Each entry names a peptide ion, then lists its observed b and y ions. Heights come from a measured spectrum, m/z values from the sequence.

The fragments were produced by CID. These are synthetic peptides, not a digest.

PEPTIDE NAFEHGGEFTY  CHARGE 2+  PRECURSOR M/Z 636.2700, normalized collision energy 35
[182.081,7] "y1"
[186.087,2] "b2"
[283.129,39] "y2"
[300.132,1] "b5^2+"
[333.156,9] "b3"
[430.197,13] "y3"
[462.198,2] "b4"
[495.209,11] "b9^2+"
[543.730,11] "y9^2+"
[545.733,100] "b10^2+"
[559.240,2] "y4"
[579.249,26] "y10^2+"
[599.257,8] "b5"
[656.279,2] "b6"
[673.283,3] "y6"
[713.300,5] "b7"
[810.342,6] "y7"
[842.343,32] "b8"
[939.384,13] "y8"
[989.411,68] "b9"
[1086.453,27] "y9"
[1090.459,41] "b10"

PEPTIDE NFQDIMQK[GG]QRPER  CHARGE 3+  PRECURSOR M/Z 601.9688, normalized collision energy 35
[175.119,1] "y1"
[262.119,7] "b2"
[279.161,2] "y4^2+"
[343.191,2] "y5^2+"
[390.177,6] "b3"
[401.214,3] "y3"
[464.260,6] "y6^2+"
[505.204,5] "b4"
[528.289,7] "y7^2+"
[557.315,1] "y4"
[593.809,18] "y8^2+"
[618.288,1] "b5"
[650.351,13] "y9^2+"
[702.346,4] "b10^2+"
[707.865,50] "y10^2+"
[749.329,6] "b6"
[771.894,100] "y11^2+"
[815.394,2] "b12^2+"
[845.428,5] "y12^2+"

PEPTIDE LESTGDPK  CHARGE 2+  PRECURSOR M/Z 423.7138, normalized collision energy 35
[147.113,2] "y1"
[243.134,43] "b2"
[244.166,73] "y2"
[330.166,9] "b3"
[416.214,6] "y4"
[488.235,4] "b5"
[517.262,3] "y5"
[603.262,49] "b6"
[604.294,100] "y6"
[733.336,4] "y7"

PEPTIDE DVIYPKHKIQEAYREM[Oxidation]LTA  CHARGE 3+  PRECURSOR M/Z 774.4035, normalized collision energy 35
[328.187,15] "b3"
[491.250,16] "b4"
[547.821,7] "b9^2+"
[580.265,1] "y5"
[588.303,2] "b5"
[611.851,14] "b10^2+"
[614.287,4] "y10^2+"
[670.829,2] "y11^2+"
[676.372,13] "b11^2+"
[711.891,31] "b12^2+"
[716.398,4] "b6"
[734.877,4] "y12^2+"
[736.366,28] "y6"
[793.422,5] "b13^2+"
[803.406,16] "y13^2+"
[867.454,5] "y14^2+"
[871.473,17] "b14^2+"
[899.429,13] "y7"
[915.980,100] "y15^2+"
[935.994,6] "b15^2+"
[970.466,10] "y8"
[981.552,4] "b8"
[997.512,45] "y16^2+"
[1009.512,17] "b16^2+"
[1054.054,23] "y17^2+"
[1066.054,29] "b17^2+"
[1094.636,3] "b9"
[1099.509,10] "y9"
[1116.578,1] "b18^2+"
[1227.567,6] "y10"
[1340.651,3] "y11"

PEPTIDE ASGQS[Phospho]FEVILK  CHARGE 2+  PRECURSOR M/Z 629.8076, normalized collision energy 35
[260.197,4] "y2"
[344.156,1] "b4"
[373.281,5] "y3"
[374.734,2] "y6^2+"
[472.349,3] "y4"
[522.262,1] "y8^2+"
[550.773,9] "y9^2+"
[594.289,5] "y10^2+"
[601.392,100] "y5"
[748.460,3] "y6"
[787.266,1] "b7"
[886.334,1] "b8"
[915.459,4] "y7"
[999.418,3] "b9"
[1112.502,2] "b10"

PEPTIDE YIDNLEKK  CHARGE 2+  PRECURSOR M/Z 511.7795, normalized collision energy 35
[147.113,3] "y1"
[275.208,22] "y2"
[277.155,14] "b2"
[316.192,1] "y5^2+"
[373.706,12] "y6^2+"
[392.182,10] "b3"
[404.250,5] "y3"
[430.248,16] "y7^2+"
[438.727,8] "b7^2+"
[506.225,1] "b4"
[517.334,2] "y4"
[619.309,5] "b5"
[631.377,20] "y5"
[746.404,100] "y6"
[748.351,15] "b6"
[859.488,8] "y7"
[876.446,8] "b7"

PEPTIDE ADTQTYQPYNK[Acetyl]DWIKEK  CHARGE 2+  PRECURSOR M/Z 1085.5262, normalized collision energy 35
[404.250,6] "y3"
[416.178,1] "b4"
[517.225,8] "b5"
[680.289,7] "b6"
[681.856,4] "y10^2+"
[703.414,18] "y5"
[745.886,1] "y11^2+"
[808.347,8] "b7"
[818.441,7] "y6"
[827.417,4] "y12^2+"
[877.941,12] "y13^2+"
[941.970,4] "y14^2+"
[988.546,5] "y7"
[992.494,73] "y15^2+"
[1012.473,3] "b16^2+"
[1050.008,4] "y16^2+"
[1068.463,10] "b9"
[1102.589,7] "y8"
[1182.506,1] "b10"
[1265.652,3] "y9"
[1352.612,4] "b11"
[1362.705,100] "y10"
[1467.639,5] "b12"
[1490.764,10] "y11"
[1653.827,11] "y12"
[1754.875,3] "y13"
[1766.802,3] "b14"

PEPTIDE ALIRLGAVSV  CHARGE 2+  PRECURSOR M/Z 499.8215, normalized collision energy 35
[185.128,4] "b2"
[205.118,39] "y2"
[298.213,2] "b3"
[304.187,8] "y3"
[348.232,1] "b7^2+"
[375.224,7] "y4"
[397.766,7] "b8^2+"
[407.761,5] "y8^2+"
[432.245,16] "y5"
[441.282,75] "b9^2+"
[454.314,10] "b4"
[464.303,11] "y9^2+"
[545.329,6] "y6"
[567.398,7] "b5"
[624.419,16] "b6"
[695.456,21] "b7"
[701.430,9] "y7"
[794.525,100] "b8"
[814.515,14] "y8"
[881.557,11] "b9"

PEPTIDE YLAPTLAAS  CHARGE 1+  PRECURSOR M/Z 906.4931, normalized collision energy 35
[348.192,3] "b3"
[445.245,2] "b4"
[462.256,2] "y5"
[546.292,7] "b5"
[559.309,81] "y6"
[630.346,34] "y7"
[659.376,57] "b6"
[730.413,83] "b7"
[801.451,100] "b8"

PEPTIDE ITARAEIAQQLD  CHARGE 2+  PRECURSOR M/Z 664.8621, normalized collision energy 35
[247.129,4] "y2"
[375.187,7] "y3"
[413.743,1] "b8^2+"
[442.277,3] "b4"
[477.772,7] "b9^2+"
[503.246,7] "y4"
[513.314,3] "b5"
[541.801,43] "b10^2+"
[557.796,4] "y10^2+"
[574.283,16] "y5"
[598.343,100] "b11^2+"
[608.320,4] "y11^2+"
[642.357,16] "b6"
[687.367,8] "y6"
[755.441,35] "b7"
[816.410,2] "y7"
[826.478,24] "b8"
[887.447,3] "y8"
[954.537,23] "b9"
[1082.595,20] "b10"
[1114.585,2] "y10"

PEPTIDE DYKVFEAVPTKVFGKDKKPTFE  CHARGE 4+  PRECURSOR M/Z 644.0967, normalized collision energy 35
[295.129,1] "y2"
[427.208,4] "b7^2+"
[432.727,3] "y7^2+"
[493.229,4] "y4"
[506.261,3] "b4"
[541.303,60] "y14^3+"
[570.647,5] "b15^3+"
[574.326,10] "y15^3+"
[575.793,6] "b10^2+"
[598.819,12] "y10^2+"
[608.989,3] "b16^3+"
[621.324,2] "y5"
[690.042,16] "y18^3+"
[694.386,1] "b18^3+"
[712.401,4] "y12^2+"
[723.065,25] "y19^3+"
[749.419,4] "y6"
[760.419,3] "b20^3+"
[762.925,6] "y13^2+"
[765.763,15] "y20^3+"
[782.372,7] "b6"
[791.419,1] "b14^2+"
[809.442,6] "b21^3+"
[811.451,100] "y14^2+"
[853.409,18] "b7"
[855.467,5] "b15^2+"
[860.985,4] "y15^2+"
[864.446,2] "y7"
[896.504,5] "y16^2+"
[912.980,1] "b16^2+"
[952.477,7] "b8"
[961.025,4] "y17^2+"